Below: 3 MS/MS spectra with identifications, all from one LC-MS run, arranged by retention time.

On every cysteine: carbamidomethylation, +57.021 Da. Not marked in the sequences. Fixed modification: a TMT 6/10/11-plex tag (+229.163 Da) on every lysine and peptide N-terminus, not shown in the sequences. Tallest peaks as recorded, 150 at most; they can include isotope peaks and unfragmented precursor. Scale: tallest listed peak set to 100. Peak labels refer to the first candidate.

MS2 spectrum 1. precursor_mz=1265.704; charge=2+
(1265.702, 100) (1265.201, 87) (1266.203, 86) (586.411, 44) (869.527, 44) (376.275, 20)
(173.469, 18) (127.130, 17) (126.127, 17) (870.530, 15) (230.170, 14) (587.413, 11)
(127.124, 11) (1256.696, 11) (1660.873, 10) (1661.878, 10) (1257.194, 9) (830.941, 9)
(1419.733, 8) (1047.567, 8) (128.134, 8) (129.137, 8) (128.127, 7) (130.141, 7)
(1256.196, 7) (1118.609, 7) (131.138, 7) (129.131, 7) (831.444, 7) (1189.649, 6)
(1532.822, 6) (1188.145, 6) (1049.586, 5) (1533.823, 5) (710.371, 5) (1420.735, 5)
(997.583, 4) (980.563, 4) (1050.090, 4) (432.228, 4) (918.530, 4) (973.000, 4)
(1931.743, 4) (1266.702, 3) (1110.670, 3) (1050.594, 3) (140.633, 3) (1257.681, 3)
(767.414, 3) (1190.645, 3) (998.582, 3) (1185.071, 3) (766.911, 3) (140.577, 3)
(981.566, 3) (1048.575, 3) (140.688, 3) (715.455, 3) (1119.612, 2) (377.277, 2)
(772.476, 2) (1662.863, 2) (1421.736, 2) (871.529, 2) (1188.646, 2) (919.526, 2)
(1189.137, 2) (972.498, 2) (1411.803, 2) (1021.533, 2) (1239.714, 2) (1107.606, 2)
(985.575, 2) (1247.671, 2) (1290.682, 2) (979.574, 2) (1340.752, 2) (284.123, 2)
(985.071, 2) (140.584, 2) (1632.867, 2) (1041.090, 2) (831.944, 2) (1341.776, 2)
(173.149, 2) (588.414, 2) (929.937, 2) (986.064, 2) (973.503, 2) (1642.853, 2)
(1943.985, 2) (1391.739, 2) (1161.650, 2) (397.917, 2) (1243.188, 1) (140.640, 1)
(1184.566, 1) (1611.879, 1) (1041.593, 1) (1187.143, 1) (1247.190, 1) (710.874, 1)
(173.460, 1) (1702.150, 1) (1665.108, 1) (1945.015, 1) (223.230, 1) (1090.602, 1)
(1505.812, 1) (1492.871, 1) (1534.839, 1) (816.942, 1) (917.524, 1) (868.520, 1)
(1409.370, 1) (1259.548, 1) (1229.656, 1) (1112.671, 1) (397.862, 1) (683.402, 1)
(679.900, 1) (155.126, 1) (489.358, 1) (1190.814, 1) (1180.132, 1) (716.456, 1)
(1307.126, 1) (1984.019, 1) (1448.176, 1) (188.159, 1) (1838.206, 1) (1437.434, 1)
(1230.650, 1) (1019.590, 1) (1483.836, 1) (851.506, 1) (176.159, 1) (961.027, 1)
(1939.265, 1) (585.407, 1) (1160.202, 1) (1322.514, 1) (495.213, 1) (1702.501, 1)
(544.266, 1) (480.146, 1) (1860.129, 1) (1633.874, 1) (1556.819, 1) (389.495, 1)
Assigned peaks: y1 (376.275) | y2 (489.358) | y3 (586.411) | y4 (715.455) | y5 (772.476) | y6 (869.527) | y7 (997.583) | y8 (1110.670) | y9 (1239.714) | y10 (1340.752) | y11 (1411.803) | y13 (1611.879) | y14^2 (985.071) | y15^2 (1049.586) | b2 (432.228) | b4 (918.530) | b5 (1047.567) | b6 (1118.609) | b7 (1189.649) | b8 (1290.682) | b9 (1419.733) | b9^2 (710.371) | b10 (1532.822) | b10^2 (766.911) | b11 (1660.873) | b11^2 (830.941) | b14 (1943.985) | b14^2 (972.498) | y6-H2O (851.506) | y7-H2O (979.574) | y7-NH3 (980.563) | y15-NH3^2 (1041.090) | b11-H2O (1642.853) | a7 (1161.650) | a9 (1391.739) | p-H2O^2 (1256.196) | p^2 (1265.201) | internal PGE (284.123) | whole tag (230.170) | reporter ion (126.127) | reporter ion (127.124) | reporter ion (127.130) | reporter ion (128.127) | reporter ion (128.134) | reporter ion (129.131) | reporter ion (129.137) | reporter ion (130.141) | reporter ion (131.138) | y1 M+1 (377.277) | y3 M+1 (587.413) | y3 M+2 (588.414) | b9^2 M+1 (710.874) | y4 M+1 (716.456) | b10^2 M+1 (767.414) | b11^2 M+1 (831.444) | b11^2 M+2 (831.944) | y6 M+1 (870.530) | y6 M+2 (871.529) | b4 M+1 (919.526) | b14^2 M+1 (973.000) | b14^2 M+2 (973.503) | y7-NH3 M+1 (981.566) | y14^2 M+1 (985.575) | y7 M+1 (998.582) | y15-NH3^2 M+1 (1041.593) | b5 M+1 (1048.575) | y15^2 M+1 (1050.090) | y15^2 M+2 (1050.594) | b6 M+1 (1119.612) | b7 M+1 (1190.645) | p-H2O^2 M+1 (1256.696) | p-H2O^2 M+2 (1257.194) | p^2 M+1 (1265.702) | p^2 M+2 (1266.203) | p^2 M+3 (1266.702) | b9 M+1 (1420.735) | b9 M+2 (1421.736) | b10 M+1 (1533.823) | b10 M+2 (1534.839) | b11 M+1 (1661.878)
Best match: SDEKEAATEIQPGEPIK with an M+1 precursor (99%)
Elemental formula: C102[13C]12H188N23[15N]3O37; Intensity explained: 85%; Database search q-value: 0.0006; From protein: Putative curved DNA-binding protein (CTHT_0023380, G0S4S7); Residues: 93-109

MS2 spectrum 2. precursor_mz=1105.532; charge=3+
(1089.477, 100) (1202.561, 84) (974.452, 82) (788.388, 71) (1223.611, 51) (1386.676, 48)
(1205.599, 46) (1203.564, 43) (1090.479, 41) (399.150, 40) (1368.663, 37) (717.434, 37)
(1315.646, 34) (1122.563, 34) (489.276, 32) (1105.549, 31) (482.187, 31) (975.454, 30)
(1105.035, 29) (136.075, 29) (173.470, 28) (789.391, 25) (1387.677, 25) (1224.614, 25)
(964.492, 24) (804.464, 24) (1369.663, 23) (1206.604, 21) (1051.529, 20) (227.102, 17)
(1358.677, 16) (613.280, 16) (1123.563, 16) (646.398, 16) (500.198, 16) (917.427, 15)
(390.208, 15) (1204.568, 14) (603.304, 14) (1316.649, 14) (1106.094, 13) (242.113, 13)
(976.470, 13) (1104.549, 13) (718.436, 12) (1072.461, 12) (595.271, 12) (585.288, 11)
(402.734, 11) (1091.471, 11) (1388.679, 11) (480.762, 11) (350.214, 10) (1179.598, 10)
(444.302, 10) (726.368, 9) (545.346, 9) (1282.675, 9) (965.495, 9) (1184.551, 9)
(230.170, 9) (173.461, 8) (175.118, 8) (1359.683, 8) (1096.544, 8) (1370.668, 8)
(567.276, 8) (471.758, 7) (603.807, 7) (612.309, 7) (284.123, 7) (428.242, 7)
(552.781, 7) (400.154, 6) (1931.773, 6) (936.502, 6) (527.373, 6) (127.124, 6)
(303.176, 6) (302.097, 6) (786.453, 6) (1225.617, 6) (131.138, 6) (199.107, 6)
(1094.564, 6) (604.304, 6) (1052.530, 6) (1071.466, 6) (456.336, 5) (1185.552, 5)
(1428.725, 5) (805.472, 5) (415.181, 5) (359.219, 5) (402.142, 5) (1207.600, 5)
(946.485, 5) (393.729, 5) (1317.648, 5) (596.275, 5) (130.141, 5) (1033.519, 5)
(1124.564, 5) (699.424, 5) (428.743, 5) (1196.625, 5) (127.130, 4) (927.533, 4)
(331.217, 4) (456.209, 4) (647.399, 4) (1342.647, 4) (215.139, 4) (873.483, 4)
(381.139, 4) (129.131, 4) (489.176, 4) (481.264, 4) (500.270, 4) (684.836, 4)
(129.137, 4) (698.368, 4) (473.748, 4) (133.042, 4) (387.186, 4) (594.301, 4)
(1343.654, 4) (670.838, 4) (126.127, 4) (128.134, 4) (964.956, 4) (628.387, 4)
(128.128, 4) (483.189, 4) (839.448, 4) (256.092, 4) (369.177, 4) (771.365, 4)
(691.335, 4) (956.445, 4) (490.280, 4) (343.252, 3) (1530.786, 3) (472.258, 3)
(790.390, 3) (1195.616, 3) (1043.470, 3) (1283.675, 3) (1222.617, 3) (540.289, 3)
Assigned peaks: y1 (175.118) | y3 (303.176) | y4 (390.208) | y5 (489.276) | y7 (691.335) | y8 (788.388) | y9 (917.427) | y10 (974.452) | y11 (1089.477) | y12 (1202.561) | y13 (1315.646) | y14 (1428.725) | b1 (331.217) | b2 (444.302) | b3 (545.346) | b4 (646.398) | b5 (717.434) | b6 (804.464) | b7 (964.492) | b8 (1051.529) | b9 (1122.563) | b10 (1223.611) | b11 (1386.676) | y8-NH3 (771.365) | y10-H2O (956.445) | y11-H2O (1071.466) | y11-NH3 (1072.461) | y12-H2O (1184.551) | b4-H2O (628.387) | b5-H2O (699.424) | b6-H2O (786.453) | b7-H2O (946.485) | b8-H2O (1033.519) | b10-H2O (1205.599) | b11-H2O (1368.663) | a7 (936.502) | a9 (1094.564) | a10 (1195.616) | a11 (1358.677) | internal PE-CO (199.107) | internal LT (215.139) | internal PE (227.102) | internal PEG (284.123) | internal EGD (302.097) | internal GDTL (387.186) | internal PEGD (399.150) | internal LN[Deamidated]GE (415.181) | internal PEGDT (500.198) | internal PEGDTL (613.280) | imm(C(cam)) (133.042) | imm(Y) (136.075) | whole tag (230.170) | reporter ion (126.127) | reporter ion (127.124) | reporter ion (127.130) | reporter ion (128.128) | reporter ion (128.134) | reporter ion (129.131) | reporter ion (129.137) | reporter ion (130.141) | reporter ion (131.138) | internal PEGD M+1 (400.154) | y5 M+1 (490.280) | b4 M+1 (647.399) | b5 M+1 (718.436) | y8 M+1 (789.391) | y8 M+2 (790.390) | b6 M+1 (805.472) | b7 M+1 (965.495) | y10 M+1 (975.454) | b8 M+1 (1052.530) | y11 M+1 (1090.479) | b9 M+1 (1123.563) | b9 M+2 (1124.564) | y12-H2O M+1 (1185.552) | a10 M+1 (1196.625) | y12 M+1 (1203.564) | y12 M+2 (1204.568) | b10-H2O M+1 (1206.604) | b10-H2O M+2 (1207.600) | b10 M+1 (1224.614) | b10 M+2 (1225.617) | y13 M+1 (1316.649) | y13 M+2 (1317.648) | a11 M+1 (1359.683) | b11-H2O M+1 (1369.663) | b11-H2O M+2 (1370.668) | b11 M+1 (1387.677) | b11 M+2 (1388.679)
Best match: TLTTASCSATYPEGDTLILN[Deamidated]GEPSDVSGAR with an M+1 precursor (90%)
Elemental formula: C136[13C]4H226N35[15N]O54S; Intensity explained: 75%; From protein: Diphosphomevalonate decarboxylase (CTHT_0020910, G0S3G3); Residues: 49-78

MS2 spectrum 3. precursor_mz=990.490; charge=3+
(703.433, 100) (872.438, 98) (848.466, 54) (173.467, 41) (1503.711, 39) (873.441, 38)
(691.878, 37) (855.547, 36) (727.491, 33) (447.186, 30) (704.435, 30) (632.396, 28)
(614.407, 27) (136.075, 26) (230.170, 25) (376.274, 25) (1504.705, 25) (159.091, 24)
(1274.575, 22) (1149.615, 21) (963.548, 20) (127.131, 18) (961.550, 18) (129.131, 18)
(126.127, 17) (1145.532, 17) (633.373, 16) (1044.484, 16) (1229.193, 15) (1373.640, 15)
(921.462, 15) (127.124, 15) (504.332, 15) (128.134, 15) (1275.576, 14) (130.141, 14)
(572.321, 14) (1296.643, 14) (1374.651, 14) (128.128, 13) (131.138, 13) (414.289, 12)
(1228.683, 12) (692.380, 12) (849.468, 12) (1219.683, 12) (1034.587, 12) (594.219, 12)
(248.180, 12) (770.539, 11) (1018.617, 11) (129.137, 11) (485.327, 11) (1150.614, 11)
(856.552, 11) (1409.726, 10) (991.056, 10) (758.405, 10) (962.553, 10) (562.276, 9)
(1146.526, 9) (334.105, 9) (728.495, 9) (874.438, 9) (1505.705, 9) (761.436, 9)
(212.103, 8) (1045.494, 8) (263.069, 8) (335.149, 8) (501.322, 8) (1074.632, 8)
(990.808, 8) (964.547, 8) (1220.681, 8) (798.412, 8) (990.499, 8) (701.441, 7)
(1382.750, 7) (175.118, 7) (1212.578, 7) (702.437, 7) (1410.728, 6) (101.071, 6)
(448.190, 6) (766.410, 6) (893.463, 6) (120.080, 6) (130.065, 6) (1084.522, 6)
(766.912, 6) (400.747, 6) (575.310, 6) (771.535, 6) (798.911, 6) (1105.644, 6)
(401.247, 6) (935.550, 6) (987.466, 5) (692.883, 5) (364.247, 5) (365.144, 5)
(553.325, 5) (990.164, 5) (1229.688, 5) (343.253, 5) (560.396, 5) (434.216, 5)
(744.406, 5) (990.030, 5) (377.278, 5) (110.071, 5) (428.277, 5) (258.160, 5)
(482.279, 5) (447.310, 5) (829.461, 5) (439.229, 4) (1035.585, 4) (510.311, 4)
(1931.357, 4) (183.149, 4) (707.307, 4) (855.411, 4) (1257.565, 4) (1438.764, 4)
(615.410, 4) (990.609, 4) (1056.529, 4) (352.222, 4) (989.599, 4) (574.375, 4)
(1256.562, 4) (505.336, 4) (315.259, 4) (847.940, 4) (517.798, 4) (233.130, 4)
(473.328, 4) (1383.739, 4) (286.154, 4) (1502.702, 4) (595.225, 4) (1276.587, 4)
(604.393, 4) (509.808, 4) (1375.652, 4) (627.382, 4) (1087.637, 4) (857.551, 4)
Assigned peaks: y1 (175.118) | y2 (335.149) | y3 (434.216) | y4 (562.276) | y7 (872.438) | y8 (987.466) | y9 (1044.484) | y10 (1145.532) | y11 (1274.575) | y12 (1373.640) | b2 (414.289) | b3 (485.327) | b4 (632.396) | b5 (703.433) | b7 (963.548) | b8 (1034.587) | b9 (1149.615) | b10 (1296.643) | b11 (1409.726) | y7-NH3 (855.411) | y11-H2O (1256.562) | a7 (935.550) | internal ADM[Oxidation] (334.105) | internal PNVQ (439.229) | internal PYAD (447.186) | internal PYADM[Oxidation] (594.219) | internal PYADM[Oxidation]L (707.307) | imm(Q) (101.071) | imm(F) (120.080) | imm(Y) (136.075) | imm(W) (159.091) | whole tag (230.170) | reporter ion (126.127) | reporter ion (127.124) | reporter ion (127.131) | reporter ion (128.128) | reporter ion (128.134) | reporter ion (129.131) | reporter ion (129.137) | reporter ion (130.141) | reporter ion (131.138) | internal PYAD M+1 (448.190) | internal PYADM[Oxidation] M+1 (595.225) | b5 M+1 (704.435) | y7 M+1 (873.441) | y7 M+2 (874.438) | b7 M+1 (964.547) | b8 M+1 (1035.585) | y9 M+1 (1045.494) | y10 M+1 (1146.526) | b9 M+1 (1150.614) | y11-H2O M+1 (1257.565) | y11 M+1 (1275.576) | y11 M+2 (1276.587) | y12 M+1 (1374.651) | y12 M+2 (1375.652) | b11 M+1 (1410.728)
Best match: ALAFAPYADM[Oxidation]LWVETGDPNVQVCR with an M+1 precursor (98%)
Elemental formula: C130[13C]4H203N32[15N]O39S2; Intensity explained: 50%; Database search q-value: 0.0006; From protein: Isocitrate lyase (CTHT_0010800, G0S0P9); Residues: 410-433

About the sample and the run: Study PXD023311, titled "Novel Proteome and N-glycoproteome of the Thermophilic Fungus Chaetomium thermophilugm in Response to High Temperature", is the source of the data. The sample was taken from Thermochaetoides thermophila. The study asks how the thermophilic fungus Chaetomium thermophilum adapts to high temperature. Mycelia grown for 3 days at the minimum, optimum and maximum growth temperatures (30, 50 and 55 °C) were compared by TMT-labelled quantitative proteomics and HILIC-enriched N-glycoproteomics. The sample: strain: CGMCC 3.17990; material: mycelium; medium: CCM medium; time: 3 days growth; temperature: 30, 50 and 55 °C mixed in one TMT set; fraction: 5. The proteins underwent trypsin digestion. Recorded with HCD fragmentation (instrument: Q Exactive Plus).